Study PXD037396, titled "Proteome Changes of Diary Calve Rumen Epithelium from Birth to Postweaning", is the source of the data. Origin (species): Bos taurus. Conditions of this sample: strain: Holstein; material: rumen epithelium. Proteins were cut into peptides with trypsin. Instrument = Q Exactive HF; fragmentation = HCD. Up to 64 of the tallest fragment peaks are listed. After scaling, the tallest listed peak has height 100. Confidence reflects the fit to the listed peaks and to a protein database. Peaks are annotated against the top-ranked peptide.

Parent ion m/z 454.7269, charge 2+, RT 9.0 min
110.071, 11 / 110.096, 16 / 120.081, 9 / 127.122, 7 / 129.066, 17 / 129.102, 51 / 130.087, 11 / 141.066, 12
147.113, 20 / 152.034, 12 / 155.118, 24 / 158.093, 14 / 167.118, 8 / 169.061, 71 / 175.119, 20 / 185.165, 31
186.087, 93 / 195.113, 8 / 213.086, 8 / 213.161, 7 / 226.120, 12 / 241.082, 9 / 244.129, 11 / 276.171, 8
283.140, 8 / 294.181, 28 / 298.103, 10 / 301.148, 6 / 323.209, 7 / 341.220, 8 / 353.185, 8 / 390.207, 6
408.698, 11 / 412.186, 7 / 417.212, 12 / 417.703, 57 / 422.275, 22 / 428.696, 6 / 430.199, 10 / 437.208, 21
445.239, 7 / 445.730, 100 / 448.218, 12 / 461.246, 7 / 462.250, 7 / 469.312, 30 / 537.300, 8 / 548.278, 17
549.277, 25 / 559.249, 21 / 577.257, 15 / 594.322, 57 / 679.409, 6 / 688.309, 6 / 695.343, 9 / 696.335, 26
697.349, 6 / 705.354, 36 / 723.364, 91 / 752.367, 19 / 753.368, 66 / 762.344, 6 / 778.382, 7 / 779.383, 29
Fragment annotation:
147.113,y1
294.181,y2
422.275,y3
537.300,y4
594.322,y5
723.364,y6
186.087,b2
762.344,b7
129.102,y1-H2O
130.087,y1-NH3
276.171,y2-H2O
705.354,y6-H2O
353.185,y6-H2O++
417.212,y7-H2O++
417.703,y7-NH3++
169.061,b2-NH3
298.103,b3-NH3
158.093,a2
244.129,internal-DK
301.148,internal-GDK
448.218,internal-GDKF
120.081,imm(F)
Putative peptide: GQEGDKFK
Confidence: firm, 99%
Next best: none
Modified residues: none
Elemental formula: C39H61N11O14
Monoisotopic mass: 907.4399 Da
Precursor error: -0.8 ppm
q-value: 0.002
Source protein: Protein S100-A2 (S100A2, P10462)
Order not fixed by the main ion series: G1-Q2